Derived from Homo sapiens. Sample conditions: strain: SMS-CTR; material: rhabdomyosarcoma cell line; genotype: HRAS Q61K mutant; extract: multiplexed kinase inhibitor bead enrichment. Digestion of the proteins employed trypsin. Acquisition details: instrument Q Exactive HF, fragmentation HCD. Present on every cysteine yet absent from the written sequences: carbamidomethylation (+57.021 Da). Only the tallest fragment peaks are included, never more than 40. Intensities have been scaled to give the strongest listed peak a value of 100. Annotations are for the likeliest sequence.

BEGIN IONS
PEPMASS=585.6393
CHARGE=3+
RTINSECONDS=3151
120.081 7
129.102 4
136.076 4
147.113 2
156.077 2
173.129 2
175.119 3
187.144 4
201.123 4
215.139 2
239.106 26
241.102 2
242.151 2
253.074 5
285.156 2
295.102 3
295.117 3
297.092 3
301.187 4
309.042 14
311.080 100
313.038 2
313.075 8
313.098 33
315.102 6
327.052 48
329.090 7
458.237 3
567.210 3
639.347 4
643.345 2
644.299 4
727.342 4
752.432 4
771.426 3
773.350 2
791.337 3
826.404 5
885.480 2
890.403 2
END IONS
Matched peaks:
y1	175.119
y4	458.237
y6	644.299
y7	791.337
y8	890.403
b6	639.347
b7	752.432
y7-CH4SO	727.342
y8-CH4SO	826.404
a2	201.123
Assignment: DLKPANILVM[Oxidation]GEGPER (confidence 90%)
Modified residues: oxidation on M10 | Formula: C75H127N21O25S | Monoisotopic mass: 1753.9033 Da | Precursor mass error: -4.1 ppm | Intensity explained: 10% | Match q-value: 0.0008 | Measured neutral mass: 1753.896 Da